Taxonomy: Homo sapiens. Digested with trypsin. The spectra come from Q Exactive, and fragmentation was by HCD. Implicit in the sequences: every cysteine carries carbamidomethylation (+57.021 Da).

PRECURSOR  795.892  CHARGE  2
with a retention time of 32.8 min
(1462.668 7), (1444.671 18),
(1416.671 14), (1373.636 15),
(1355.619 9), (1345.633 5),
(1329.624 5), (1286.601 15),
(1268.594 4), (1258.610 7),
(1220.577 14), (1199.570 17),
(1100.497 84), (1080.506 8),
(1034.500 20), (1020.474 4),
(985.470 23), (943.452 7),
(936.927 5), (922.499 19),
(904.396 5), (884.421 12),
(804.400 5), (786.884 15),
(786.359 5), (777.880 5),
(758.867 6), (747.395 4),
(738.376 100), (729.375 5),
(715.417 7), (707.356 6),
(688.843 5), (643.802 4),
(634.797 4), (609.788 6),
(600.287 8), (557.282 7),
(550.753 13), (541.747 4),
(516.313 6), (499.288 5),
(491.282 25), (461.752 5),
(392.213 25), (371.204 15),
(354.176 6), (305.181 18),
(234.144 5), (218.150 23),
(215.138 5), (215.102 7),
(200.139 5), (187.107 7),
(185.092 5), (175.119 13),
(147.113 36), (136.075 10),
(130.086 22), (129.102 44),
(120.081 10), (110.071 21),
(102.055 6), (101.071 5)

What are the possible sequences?
DVRWPTETDVSSAK
How sure: 0.99

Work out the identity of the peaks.
immonium E (102.055), y1-H2O (129.102), y1-NH3 (130.086), y1 (147.113), a2 (187.107), y2-H2O (200.139), b2 (215.102), y2 (218.150), y3 (305.181), b3 (371.204), y4 (392.213), y5 (491.282), b9-H2O(2+) (541.747), b9(2+) (550.753), b4 (557.282), b10(2+) (600.287), b11-H2O(2+) (634.797), b11(2+) (643.802), y12(2+) (688.843), y7 (707.356), y13-H2O(2+) (729.375), y13(2+) (738.376), p-H2O(2+) (786.884), b7 (884.421), b8 (985.470), y10 (1034.500), b9 (1100.497), b10 (1199.570), y11 (1220.577), a11 (1258.610), b11-H2O (1268.594), b11 (1286.601), a12 (1345.633), b12-H2O (1355.619), b12 (1373.636), a13 (1416.671), b13 (1444.671)

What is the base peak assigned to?
m/z 738.376 is due to y13(2+), that is, the last 13 residues (VRWPTETDVSSAK), charge 2+.